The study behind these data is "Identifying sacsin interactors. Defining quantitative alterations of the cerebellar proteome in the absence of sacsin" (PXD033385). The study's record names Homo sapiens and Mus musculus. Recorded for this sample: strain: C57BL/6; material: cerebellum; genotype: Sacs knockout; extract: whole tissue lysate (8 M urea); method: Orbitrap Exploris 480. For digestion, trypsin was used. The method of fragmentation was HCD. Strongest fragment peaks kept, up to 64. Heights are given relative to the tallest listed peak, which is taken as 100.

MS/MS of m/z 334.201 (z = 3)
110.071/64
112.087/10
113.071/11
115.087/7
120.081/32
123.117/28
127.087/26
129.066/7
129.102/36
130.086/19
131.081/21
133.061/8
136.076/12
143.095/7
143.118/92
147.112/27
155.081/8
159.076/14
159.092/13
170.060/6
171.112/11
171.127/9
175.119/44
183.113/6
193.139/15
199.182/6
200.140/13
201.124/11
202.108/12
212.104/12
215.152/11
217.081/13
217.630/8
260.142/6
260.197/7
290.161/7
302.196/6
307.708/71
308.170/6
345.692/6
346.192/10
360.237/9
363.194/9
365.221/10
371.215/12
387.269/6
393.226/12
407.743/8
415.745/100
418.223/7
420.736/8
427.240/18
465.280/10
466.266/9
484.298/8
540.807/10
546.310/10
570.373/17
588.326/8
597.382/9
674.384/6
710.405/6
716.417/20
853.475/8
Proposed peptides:
1) AVTDLLGRR (99%)
Modified residues: none | Molecular formula: C42H77N15O13 | Intensity explained: 36%
Interpreted peaks: 112.09 R-NH3 immonium, 143.12 a_2, 171.11 b_2, 175.12 y_1, 307.71 y_5^2, 365.22 y_6^2, 371.22 y_3-NH3, 415.75 y_7^2, 465.28 y_8^2, 484.30 y_4-NH3, 597.38 y_5-NH3